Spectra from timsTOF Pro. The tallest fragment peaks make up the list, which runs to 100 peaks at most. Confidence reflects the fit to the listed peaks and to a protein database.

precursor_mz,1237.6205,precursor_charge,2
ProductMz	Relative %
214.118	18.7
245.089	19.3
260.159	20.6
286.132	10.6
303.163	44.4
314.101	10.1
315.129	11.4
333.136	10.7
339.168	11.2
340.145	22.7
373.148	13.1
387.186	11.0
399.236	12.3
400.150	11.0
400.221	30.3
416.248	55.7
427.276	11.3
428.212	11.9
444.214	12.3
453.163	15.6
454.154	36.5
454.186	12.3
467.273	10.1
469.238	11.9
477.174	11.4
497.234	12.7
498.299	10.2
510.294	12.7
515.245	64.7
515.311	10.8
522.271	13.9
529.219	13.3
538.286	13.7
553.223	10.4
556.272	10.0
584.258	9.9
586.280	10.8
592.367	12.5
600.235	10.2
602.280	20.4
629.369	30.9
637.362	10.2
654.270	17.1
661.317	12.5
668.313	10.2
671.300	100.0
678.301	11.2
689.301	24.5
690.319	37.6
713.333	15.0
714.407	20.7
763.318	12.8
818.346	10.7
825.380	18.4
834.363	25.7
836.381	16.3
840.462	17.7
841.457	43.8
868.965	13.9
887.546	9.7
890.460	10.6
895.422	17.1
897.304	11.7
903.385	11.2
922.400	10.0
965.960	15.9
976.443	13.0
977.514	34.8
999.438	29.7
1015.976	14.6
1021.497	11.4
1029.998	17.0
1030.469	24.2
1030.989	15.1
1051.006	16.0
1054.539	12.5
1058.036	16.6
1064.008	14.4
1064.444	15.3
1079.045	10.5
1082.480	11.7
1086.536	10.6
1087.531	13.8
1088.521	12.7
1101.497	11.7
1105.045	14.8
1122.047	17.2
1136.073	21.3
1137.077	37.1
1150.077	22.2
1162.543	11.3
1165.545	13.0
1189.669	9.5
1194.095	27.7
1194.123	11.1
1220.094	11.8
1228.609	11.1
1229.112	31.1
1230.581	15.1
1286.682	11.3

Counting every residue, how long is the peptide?
Residues: 24.

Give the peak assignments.
303.163 → y3
416.248 → y4
515.311 → y5
629.369 → y7
840.462 → y9
977.514 → y10
1189.669 → y12
400.221 → b4
515.245 → b5
602.280 → b6
689.301 → b7
999.438 → b9
1029.998 → b20²⁺
1086.536 → b21²⁺
1136.073 → b22²⁺
498.299 → y5-NH3
1150.077 → y22-NH3²⁺
497.234 → b5-H2O
584.258 → b6-H2O
671.300 → b7-H2O
834.363 → b8-H2O
1082.480 → b10-H2O
1021.497 → b20-NH3²⁺
661.317 → a7
1228.609 → p-H2O²⁺
1229.112 → p-NH3²⁺
214.118 → int GGV
453.163 → int DSSY

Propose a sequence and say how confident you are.
ASLQDSSYFTGQVLHPNGGVIVNA (0.99)

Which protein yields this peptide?
NADPH-dependent aldehyde reductase 1, chloroplastic-like (LOC101505375, A0A1S2YP40, Cicer arietinum), residues 270 to 293.